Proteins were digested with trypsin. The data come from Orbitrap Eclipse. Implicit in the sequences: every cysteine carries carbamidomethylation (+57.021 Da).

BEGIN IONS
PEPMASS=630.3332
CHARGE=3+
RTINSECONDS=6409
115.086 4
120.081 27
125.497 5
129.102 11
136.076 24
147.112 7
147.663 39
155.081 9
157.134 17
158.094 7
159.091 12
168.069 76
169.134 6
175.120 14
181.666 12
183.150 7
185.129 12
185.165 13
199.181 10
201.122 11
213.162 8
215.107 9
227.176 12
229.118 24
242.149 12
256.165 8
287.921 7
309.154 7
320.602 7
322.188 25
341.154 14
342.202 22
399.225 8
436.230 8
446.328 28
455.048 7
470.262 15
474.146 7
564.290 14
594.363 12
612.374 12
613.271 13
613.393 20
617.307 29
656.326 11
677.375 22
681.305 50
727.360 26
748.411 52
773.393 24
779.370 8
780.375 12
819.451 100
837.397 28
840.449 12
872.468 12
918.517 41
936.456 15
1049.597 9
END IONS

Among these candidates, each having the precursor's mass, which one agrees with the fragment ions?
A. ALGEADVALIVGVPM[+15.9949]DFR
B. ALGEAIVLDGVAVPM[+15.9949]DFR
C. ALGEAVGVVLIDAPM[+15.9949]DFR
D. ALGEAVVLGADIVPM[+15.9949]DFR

A

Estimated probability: 99%
Explained peaks:
120.081,immonium F
157.134,a2
158.094,y1-NH3
175.120,y1
185.129,b2
242.149,b3
256.165,int(VGV)
309.154,y5-CH4SO²⁺
322.188,y2
341.154,y5²⁺
399.225,int(DVAL)
617.307,y5-CH4SO
656.326,b7
681.305,y5
727.360,b8
773.393,y7-CH4SO
780.375,y6
837.397,y7
840.449,b9
872.468,y8-CH4SO
936.456,y8